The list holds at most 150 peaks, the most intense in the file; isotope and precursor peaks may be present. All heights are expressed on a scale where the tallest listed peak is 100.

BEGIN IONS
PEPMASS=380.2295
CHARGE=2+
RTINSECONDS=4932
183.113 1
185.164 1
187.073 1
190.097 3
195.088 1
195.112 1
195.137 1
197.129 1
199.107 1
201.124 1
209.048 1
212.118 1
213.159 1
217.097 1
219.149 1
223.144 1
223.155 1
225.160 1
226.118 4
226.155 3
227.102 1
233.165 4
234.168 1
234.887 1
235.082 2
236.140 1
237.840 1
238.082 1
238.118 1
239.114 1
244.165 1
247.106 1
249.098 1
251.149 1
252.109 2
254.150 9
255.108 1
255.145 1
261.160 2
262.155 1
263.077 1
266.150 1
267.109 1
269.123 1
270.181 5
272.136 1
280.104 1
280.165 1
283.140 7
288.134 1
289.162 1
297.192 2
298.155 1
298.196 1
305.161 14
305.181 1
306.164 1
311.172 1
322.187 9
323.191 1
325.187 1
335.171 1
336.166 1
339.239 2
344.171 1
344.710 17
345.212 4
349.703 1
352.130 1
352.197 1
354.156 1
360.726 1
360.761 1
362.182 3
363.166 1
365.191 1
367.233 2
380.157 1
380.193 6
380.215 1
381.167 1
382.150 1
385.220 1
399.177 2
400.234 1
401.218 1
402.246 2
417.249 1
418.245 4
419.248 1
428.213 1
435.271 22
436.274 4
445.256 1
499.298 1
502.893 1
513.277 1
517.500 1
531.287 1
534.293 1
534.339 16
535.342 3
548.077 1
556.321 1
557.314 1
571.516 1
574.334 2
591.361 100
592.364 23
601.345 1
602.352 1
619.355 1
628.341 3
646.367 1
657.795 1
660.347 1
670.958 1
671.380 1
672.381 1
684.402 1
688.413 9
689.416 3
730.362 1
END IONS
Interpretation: APGVIFR, probability 0.99
Mods: none | Formula: C36H58N10O8 | Error: +0.7 ppm | Share of listed intensity explained: 75% | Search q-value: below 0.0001 | From protein: ATP synthase subunit alpha (atpA, Q8KAW8) | Position in protein: 135-141 | Protein's organism: Chlorobaculum tepidum | Residues the ladder does not order: F6-R7
Annotation:
185.164	internal VI-CO
213.159	internal VI
226.118	b3
233.165	internal IF-CO
234.168	internal IF-CO isotope
254.150	internal PGV
261.160	internal IF
270.181	internal GVI
297.192	a4
298.196	a4 isotope
305.161	y2-NH3
306.164	y2-NH3 isotope
322.187	y2
323.191	y2 isotope
325.187	b4
344.710	y6++
345.212	y6++ isotope
367.233	internal PGVI
417.249	internal GVIF
418.245	y3-NH3
419.248	y3-NH3 isotope
435.271	y3
436.274	y3 isotope
534.339	y4
535.342	y4 isotope
574.334	y5-NH3
591.361	y5
592.364	y5 isotope
688.413	y6
689.416	y6 isotope
Further peaks fit a co-eluting peptide: FNHIPELNR (3+, m/z 380.54): y2 289.162, b3 399.177, y3 402.246, y4 531.287, y5 628.341

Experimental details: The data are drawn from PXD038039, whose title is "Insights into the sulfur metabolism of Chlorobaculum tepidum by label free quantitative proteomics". The sample derives from Chlorobaculum tepidum TLS. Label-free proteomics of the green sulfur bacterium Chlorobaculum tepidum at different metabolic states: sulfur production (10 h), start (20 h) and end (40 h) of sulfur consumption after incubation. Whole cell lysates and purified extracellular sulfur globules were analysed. Sample details: material: whole cell lysate; time: 20 hours post incubation. Digestion of the proteins employed trypsin. Fragmentation by HCD.